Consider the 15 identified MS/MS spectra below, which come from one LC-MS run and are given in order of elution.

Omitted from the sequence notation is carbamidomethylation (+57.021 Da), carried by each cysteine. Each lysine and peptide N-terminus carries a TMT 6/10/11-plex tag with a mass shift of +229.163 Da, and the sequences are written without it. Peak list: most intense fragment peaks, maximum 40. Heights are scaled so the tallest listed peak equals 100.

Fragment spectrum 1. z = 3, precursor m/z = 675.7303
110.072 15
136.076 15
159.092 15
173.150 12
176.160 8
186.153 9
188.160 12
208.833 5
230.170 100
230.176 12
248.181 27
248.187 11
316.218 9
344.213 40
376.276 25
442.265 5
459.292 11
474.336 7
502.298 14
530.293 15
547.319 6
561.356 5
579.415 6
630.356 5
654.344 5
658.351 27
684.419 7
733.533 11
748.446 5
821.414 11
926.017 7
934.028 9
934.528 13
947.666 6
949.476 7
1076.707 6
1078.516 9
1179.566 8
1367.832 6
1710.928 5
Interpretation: NWQYQETIKK
Confidence in the match: 99%
Protein's organism: Homo sapiens
Peak labels: Y immonium at 136.08; W immonium at 159.09; whole tag at 230.17; a1+ at 316.22; b1+ at 344.21; y1+ at 376.28; y4++ at 474.34; a2+ at 502.30; b2+ at 530.29; a3+ at 630.36; b3+ at 658.35; y7++ at 684.42; y2+ at 733.53; y8++ at 748.45; b4+ at 821.41; y4+ at 947.67; b5+ at 949.48; y5+ at 1076.71; b6+ at 1078.52; b7+ at 1179.57; y7+ at 1367.83

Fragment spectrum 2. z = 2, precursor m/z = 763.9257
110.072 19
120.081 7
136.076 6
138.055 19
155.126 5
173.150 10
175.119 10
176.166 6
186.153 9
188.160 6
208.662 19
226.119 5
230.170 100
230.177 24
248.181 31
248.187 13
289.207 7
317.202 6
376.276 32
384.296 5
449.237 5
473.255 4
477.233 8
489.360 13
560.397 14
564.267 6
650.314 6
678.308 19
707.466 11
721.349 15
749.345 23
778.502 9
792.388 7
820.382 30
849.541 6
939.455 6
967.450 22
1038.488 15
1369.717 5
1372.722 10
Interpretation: SCSNAAFALK
Confidence in the match: 99%
Protein's organism: Homo sapiens
Peak labels: F immonium at 120.08; whole tag at 230.17; a1+ at 289.21; b1+ at 317.20; y1+ at 376.28; a2+ at 449.24; b2+ at 477.23; y2+ at 489.36; y3+ at 560.40; b3+ at 564.27; a4+ at 650.31; b4+ at 678.31; y4+ at 707.47; a5+ at 721.35; b5+ at 749.35; y5+ at 778.50; a6+ at 792.39; b6+ at 820.38; y6+ at 849.54; a7+ at 939.46; b7+ at 967.45; b8+ at 1038.49

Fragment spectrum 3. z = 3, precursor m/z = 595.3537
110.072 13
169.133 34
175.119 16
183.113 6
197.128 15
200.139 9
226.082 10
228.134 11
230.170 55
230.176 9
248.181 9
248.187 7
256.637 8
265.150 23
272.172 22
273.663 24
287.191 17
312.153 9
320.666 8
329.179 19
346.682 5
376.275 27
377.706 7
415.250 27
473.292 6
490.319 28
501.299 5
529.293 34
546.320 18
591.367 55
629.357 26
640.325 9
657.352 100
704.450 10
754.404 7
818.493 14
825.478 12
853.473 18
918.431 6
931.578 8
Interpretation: GQNQPVLNITNK
Confidence in the match: 99%
Protein's organism: Homo sapiens
Peak labels: int PV-CO at 169.13; int PV at 197.13; int LN-CO at 200.14; int LN at 228.13; whole tag at 230.17; b1+ at 287.19; int NIT at 329.18; y1+ at 376.28; b2+ at 415.25; y2-NH3+ at 473.29; y2+ at 490.32; a3+ at 501.30; b3+ at 529.29; y3+ at 591.37; a4+ at 629.36; b4-NH3+ at 640.33; b4+ at 657.35; y4+ at 704.45; b5+ at 754.40; y5+ at 818.49; a6+ at 825.48; b6+ at 853.47; y6+ at 931.58

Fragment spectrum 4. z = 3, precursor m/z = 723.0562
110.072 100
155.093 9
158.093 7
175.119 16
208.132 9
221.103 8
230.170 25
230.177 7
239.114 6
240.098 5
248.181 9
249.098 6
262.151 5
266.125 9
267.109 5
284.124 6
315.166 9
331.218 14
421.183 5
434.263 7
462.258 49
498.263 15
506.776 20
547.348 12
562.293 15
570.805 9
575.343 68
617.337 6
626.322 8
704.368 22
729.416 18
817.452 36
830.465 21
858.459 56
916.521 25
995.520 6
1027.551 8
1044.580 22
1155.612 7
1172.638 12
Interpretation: TMLPGEHQQVLSNLQSR
Confidence in the match: 99%
Protein's organism: Homo sapiens
Peak labels: H immonium at 110.07; y1-NH3+ at 158.09; y1+ at 175.12; whole tag at 230.17; int EH-CO at 239.11; int EH-H2O at 249.10; y2+ at 262.15; int HQ at 266.13; int EH at 267.11; int PGE at 284.12; int LSN at 315.17; b1+ at 331.22; int PGEH at 421.18; a2+ at 434.26; b2+ at 462.26; b7++ at 498.26; a3+ at 547.35; b8++ at 562.29; b3+ at 575.34; y5+ at 617.34; b9++ at 626.32; y6+ at 704.37; b5+ at 729.42; y7+ at 817.45; a6+ at 830.47; b6+ at 858.46; y8+ at 916.52; b7+ at 995.52; y9-NH3+ at 1027.55; y9+ at 1044.58; y10-NH3+ at 1155.61; y10+ at 1172.64

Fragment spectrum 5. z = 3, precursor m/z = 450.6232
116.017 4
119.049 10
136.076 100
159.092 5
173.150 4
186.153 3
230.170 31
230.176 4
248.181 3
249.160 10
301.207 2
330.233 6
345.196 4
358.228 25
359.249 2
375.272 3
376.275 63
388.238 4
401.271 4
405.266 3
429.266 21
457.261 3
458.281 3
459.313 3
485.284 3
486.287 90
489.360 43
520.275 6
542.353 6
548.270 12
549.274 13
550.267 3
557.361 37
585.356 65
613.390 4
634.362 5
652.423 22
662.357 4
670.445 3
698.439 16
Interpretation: QAGVIYLK
Confidence in the match: 99%
Protein's organism: Homo sapiens
Peak labels: Y immonium at 136.08; whole tag at 230.17; a1+ at 330.23; b1+ at 358.23; y1-NH3+ at 359.25; y1+ at 376.28; a2+ at 401.27; b2+ at 429.27; b3+ at 486.29; y2+ at 489.36; a4+ at 557.36; b4+ at 585.36; y3+ at 652.42; a5+ at 670.45; b5+ at 698.44

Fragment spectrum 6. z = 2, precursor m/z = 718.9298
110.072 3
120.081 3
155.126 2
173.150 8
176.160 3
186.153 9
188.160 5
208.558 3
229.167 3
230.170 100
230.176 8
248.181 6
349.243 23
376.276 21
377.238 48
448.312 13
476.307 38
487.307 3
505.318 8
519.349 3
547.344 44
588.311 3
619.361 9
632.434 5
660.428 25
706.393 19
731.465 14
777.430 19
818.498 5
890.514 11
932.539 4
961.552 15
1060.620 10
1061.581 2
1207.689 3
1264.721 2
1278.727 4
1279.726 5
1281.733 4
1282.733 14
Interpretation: FVALASNEK
Confidence in the match: 99%
Protein's organism: Homo sapiens
Peak labels: F immonium at 120.08; whole tag at 230.17; a1+ at 349.24; y1+ at 376.28; b1+ at 377.24; a2+ at 448.31; b2+ at 476.31; y2-H2O+ at 487.31; y2+ at 505.32; a3+ at 519.35; b3+ at 547.34; y3+ at 619.36; a4+ at 632.43; b4+ at 660.43; y4+ at 706.39; b5+ at 731.47; y5+ at 777.43; b6+ at 818.50; y6+ at 890.51; b7+ at 932.54; y7+ at 961.55; y8+ at 1060.62; b8+ at 1061.58

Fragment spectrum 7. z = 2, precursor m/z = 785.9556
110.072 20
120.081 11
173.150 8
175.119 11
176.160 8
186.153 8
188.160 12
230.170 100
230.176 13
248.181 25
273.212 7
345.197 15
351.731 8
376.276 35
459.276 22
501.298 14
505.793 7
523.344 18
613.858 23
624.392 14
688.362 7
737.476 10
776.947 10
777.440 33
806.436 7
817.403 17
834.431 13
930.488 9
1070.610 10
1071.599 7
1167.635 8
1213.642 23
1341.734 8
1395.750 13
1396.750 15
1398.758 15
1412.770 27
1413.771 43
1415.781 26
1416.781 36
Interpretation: DRGFELTFK
Confidence in the match: 99%
Protein's organism: Homo sapiens
Peak labels: F immonium at 120.08; whole tag at 230.17; b1+ at 345.20; y1+ at 376.28; b2+ at 501.30; y2+ at 523.34; y8++ at 613.86; y3+ at 624.39; b4-NH3+ at 688.36; y4+ at 737.48; parent-H2O++ at 776.95; parent-NH3++ at 777.44; a5+ at 806.44; b5-NH3+ at 817.40; b5+ at 834.43; b6-NH3+ at 930.49; y7+ at 1070.61

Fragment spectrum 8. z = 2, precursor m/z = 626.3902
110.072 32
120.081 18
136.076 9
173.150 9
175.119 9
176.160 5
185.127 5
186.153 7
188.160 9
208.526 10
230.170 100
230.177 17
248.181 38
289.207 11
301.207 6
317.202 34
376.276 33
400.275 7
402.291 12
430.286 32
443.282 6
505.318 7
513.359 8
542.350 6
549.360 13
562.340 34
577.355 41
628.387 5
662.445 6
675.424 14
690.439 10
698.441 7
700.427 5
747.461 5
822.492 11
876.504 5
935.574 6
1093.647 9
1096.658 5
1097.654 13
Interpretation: SLFIGEK
Confidence in the match: 99%
Protein's organism: Homo sapiens
Peak labels: F immonium at 120.08; whole tag at 230.17; a1+ at 289.21; b1+ at 317.20; y1+ at 376.28; a2+ at 402.29; b2+ at 430.29; y2+ at 505.32; a3+ at 549.36; y3+ at 562.34; b3+ at 577.36; a4+ at 662.45; y4+ at 675.42; b4+ at 690.44; b5+ at 747.46; y5+ at 822.49; b6+ at 876.50; y6+ at 935.57

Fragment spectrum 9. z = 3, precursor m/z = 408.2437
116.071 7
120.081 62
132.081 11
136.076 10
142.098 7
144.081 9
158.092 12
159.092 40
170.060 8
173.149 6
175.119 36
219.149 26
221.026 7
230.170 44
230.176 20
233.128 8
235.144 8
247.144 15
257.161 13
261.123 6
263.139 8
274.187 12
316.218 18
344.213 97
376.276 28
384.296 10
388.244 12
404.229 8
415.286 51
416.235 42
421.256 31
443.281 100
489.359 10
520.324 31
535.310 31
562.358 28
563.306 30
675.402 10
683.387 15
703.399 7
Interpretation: NVPYVFVR
Confidence in the match: 99%
Protein's organism: Homo sapiens
Peak labels: F immonium at 120.08; Y immonium at 136.08; y1-NH3+ at 158.09; y1+ at 175.12; int VF-CO at 219.15; whole tag at 230.17; int PY-CO at 233.13; int YV-CO at 235.14; int VF at 247.14; y2-NH3+ at 257.16; int PY at 261.12; int YV at 263.14; y2+ at 274.19; a1+ at 316.22; b1+ at 344.21; y3-NH3+ at 404.23; a2+ at 415.29; y3+ at 421.26; b2+ at 443.28; y4+ at 520.32; a4+ at 675.40; y5+ at 683.39; b4+ at 703.40

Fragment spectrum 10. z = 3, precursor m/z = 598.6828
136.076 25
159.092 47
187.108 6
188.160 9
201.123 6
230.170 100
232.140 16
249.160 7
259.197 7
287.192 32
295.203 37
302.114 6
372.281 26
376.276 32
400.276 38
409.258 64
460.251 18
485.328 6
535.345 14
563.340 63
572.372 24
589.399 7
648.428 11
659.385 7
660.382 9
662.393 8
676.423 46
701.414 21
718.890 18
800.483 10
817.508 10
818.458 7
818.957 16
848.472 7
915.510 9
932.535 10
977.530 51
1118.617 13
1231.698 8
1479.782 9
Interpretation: GIYLWDVEGRK
Confidence in the match: 99%
Protein's organism: Homo sapiens
Peak labels: Y immonium at 136.08; W immonium at 159.09; whole tag at 230.17; a1+ at 259.20; b1+ at 287.19; y3++ at 295.20; int WD at 302.11; a2+ at 372.28; y1+ at 376.28; b2+ at 400.28; y5++ at 409.26; a3+ at 535.35; b3+ at 563.34; y3-NH3+ at 572.37; y3+ at 589.40; a4+ at 648.43; b4+ at 676.42; y4-NH3+ at 701.41; y5-NH3+ at 800.48; y5+ at 817.51; y6-NH3+ at 915.51; y6+ at 932.54; b6+ at 977.53; y7+ at 1118.62; y8+ at 1231.70

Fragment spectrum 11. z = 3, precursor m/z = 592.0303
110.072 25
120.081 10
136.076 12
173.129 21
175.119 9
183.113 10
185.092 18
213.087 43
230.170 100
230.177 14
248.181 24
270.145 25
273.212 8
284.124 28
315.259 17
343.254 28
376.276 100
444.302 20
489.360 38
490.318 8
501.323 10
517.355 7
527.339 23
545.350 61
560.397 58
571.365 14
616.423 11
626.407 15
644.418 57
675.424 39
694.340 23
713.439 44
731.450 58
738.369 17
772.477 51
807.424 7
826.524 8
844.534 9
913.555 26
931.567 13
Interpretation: ITTVSLSAPDALK
Confidence in the match: 99%
Protein's organism: Homo sapiens
Peak labels: int PD-CO at 185.09; int PD at 213.09; whole tag at 230.17; int APD at 284.12; a1+ at 315.26; b1+ at 343.25; y1+ at 376.28; b2+ at 444.30; y2+ at 489.36; a3+ at 517.36; b3-H2O+ at 527.34; b3+ at 545.35; y3+ at 560.40; a4+ at 616.42; b4-H2O+ at 626.41; b4+ at 644.42; y4+ at 675.42; b5-H2O+ at 713.44; b5+ at 731.45; y5+ at 772.48; b6-H2O+ at 826.52; b6+ at 844.53; b7-H2O+ at 913.56; b7+ at 931.57

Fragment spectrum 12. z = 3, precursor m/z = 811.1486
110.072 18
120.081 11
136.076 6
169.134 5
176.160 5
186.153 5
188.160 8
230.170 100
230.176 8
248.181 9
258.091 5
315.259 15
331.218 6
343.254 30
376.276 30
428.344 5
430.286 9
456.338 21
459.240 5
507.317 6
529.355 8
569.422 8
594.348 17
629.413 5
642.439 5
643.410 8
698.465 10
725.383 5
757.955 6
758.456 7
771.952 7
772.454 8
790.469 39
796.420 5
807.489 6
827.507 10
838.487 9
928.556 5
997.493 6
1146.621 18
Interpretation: LIIEETKPCVPVSMK
Confidence in the match: 99%
Protein's organism: Homo sapiens
Peak labels: whole tag at 230.17; int PC at 258.09; a1+ at 315.26; b1+ at 343.25; y1+ at 376.28; a2+ at 428.34; b2+ at 456.34; y2+ at 507.32; b3+ at 569.42; y3+ at 594.35; b7++ at 643.41; b4+ at 698.47; b9++ at 771.95; y5-H2O+ at 772.45; y5+ at 790.47; b5+ at 827.51; b6+ at 928.56; y8+ at 1146.62

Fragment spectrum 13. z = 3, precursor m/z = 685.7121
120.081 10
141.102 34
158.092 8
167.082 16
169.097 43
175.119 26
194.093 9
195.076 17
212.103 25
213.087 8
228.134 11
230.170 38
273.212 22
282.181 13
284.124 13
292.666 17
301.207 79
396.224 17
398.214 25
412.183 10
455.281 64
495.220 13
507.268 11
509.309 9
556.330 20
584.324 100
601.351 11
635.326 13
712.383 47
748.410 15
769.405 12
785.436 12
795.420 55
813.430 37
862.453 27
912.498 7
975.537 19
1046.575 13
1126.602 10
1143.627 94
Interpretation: APGEQTVPALNLQNAFR
Confidence in the match: 99%
Protein's organism: Homo sapiens
Peak labels: F immonium at 120.08; int PA-CO at 141.10; y1-NH3+ at 158.09; int PA at 169.10; y1+ at 175.12; int LN at 228.13; whole tag at 230.17; a1+ at 273.21; int PAL at 282.18; int PGE at 284.12; b1+ at 301.21; int PALN at 396.22; int PGEQ at 412.18; b3+ at 455.28; y4+ at 507.27; int PALNL at 509.31; a4+ at 556.33; b4+ at 584.32; y5+ at 635.33; b5+ at 712.38; y6+ at 748.41; a6+ at 785.44; b6-H2O+ at 795.42; b6+ at 813.43; y7+ at 862.45; b7+ at 912.50; y8+ at 975.54; y9+ at 1046.58; y10-NH3+ at 1126.60; y10+ at 1143.63

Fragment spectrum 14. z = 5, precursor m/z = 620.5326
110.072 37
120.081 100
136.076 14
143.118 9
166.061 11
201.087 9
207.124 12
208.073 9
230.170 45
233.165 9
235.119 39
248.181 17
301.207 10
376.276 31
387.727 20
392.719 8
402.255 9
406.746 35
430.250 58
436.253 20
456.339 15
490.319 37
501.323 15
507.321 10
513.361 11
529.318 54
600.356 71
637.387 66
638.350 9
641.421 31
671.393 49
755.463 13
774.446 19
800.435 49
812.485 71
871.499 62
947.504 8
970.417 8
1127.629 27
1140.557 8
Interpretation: AEVAAEFLNDRVPNCNVVPHFNK
Confidence in the match: 99%
Protein's organism: Homo sapiens
Peak labels: H immonium at 110.07; F immonium at 120.08; int AE at 201.09; int PH-CO at 207.12; whole tag at 230.17; int PH at 235.12; b1+ at 301.21; y1+ at 376.28; y4++ at 387.73; a2+ at 402.26; b2+ at 430.25; y5++ at 436.25; y2+ at 490.32; a3+ at 501.32; b3+ at 529.32; b4+ at 600.36; y3+ at 637.39; b5+ at 671.39; y4+ at 774.45; b6+ at 800.44; y5+ at 871.50; b7+ at 947.50

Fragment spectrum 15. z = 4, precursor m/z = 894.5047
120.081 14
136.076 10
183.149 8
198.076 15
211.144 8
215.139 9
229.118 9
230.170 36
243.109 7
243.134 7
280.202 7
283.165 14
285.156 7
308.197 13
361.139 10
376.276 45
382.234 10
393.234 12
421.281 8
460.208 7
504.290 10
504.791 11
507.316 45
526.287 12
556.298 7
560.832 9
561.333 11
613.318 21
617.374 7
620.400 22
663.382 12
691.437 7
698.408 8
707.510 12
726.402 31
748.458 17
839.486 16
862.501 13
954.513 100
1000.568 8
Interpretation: YYGILDPPLIANGLITLIEDDALNGAIMK
Confidence in the match: 90%
Protein's organism: Homo sapiens
Peak labels: Y immonium at 136.08; int PL-CO at 183.15; int PL at 211.14; int IT at 215.14; int LD at 229.12; whole tag at 230.17; int ANG at 243.11; int IE at 243.13; int NGL at 285.16; int PPL at 308.20; y1+ at 376.28; b1+ at 393.23; int PPLI at 421.28; y2+ at 507.32; b2+ at 556.30; b3+ at 613.32; y3+ at 620.40; y4+ at 691.44; a4+ at 698.41; b4+ at 726.40; y5+ at 748.46; b5+ at 839.49; y6+ at 862.50; b6+ at 954.51

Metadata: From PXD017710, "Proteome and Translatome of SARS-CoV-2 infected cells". In terms of species, the sample is from Homo sapiens. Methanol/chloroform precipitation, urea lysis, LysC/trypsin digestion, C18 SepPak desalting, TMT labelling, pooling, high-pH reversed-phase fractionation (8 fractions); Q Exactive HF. Conditions of this sample: run type: fraction series; material: cells; fraction: 6. Digestion of the proteins employed trypsin. Run on Q Exactive HF, fragmented with HCD.